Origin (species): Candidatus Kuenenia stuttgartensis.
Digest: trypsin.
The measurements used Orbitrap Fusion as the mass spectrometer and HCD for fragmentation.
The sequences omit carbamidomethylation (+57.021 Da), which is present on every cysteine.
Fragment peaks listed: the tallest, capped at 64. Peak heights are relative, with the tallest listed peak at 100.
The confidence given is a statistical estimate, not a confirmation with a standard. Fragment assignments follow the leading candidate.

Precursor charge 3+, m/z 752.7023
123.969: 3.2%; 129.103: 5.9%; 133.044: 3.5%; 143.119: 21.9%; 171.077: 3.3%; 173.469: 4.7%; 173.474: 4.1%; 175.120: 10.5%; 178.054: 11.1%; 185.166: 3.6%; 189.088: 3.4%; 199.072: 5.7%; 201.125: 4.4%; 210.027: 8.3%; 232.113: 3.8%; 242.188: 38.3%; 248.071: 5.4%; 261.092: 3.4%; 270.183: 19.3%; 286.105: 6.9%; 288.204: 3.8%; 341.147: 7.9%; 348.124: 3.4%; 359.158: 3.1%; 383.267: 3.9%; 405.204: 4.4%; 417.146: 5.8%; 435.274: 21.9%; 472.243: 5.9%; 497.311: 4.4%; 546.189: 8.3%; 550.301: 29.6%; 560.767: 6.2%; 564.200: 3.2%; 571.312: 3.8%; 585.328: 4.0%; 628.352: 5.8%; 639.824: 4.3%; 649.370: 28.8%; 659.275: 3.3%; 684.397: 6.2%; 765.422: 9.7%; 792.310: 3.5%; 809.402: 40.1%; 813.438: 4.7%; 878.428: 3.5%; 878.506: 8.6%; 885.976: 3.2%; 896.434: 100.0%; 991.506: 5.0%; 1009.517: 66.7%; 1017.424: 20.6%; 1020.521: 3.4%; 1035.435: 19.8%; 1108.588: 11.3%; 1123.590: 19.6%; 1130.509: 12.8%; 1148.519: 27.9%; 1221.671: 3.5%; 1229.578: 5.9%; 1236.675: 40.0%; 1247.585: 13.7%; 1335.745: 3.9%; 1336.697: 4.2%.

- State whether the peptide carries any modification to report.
  Modifications to report: none.

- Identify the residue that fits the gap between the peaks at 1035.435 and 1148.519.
  The distance between the peaks is 113.084, which fits the residue mass of leucine or isoleucine (L/I), 113.084.

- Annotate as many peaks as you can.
  133.044 -> immonium C(cam), 175.120 -> y1, 189.088 -> a2, 199.072 -> b2-H2O, 201.125 -> int. LS, 248.071 -> int. SC, 261.092 -> int. ME, 286.105 -> b3-H2O, 288.204 -> y2, 348.124 -> int. SME, 359.158 -> int. DKD, 405.204 -> y6 2+, 417.146 -> b4-H2O, 435.274 -> y3, 472.243 -> int. LDKD, 546.189 -> b5-H2O, 550.301 -> y4, 564.200 -> b5, 649.370 -> y5, 659.275 -> b6-H2O, 792.310 -> b7, 809.402 -> y6, 878.428 -> y7-H2O, 896.434 -> y7, 991.506 -> y8-H2O, 1009.517 -> y8, 1017.424 -> b9-H2O, 1020.521 -> y17 2+, 1035.435 -> b9, 1108.588 -> y9, 1130.509 -> b10-H2O, 1148.519 -> b10, 1221.671 -> y10, 1229.578 -> b11-H2O, 1247.585 -> b11, 1336.697 -> y11

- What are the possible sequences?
  * ESSMELDKDLVLSCVDFIR (firm, 99%)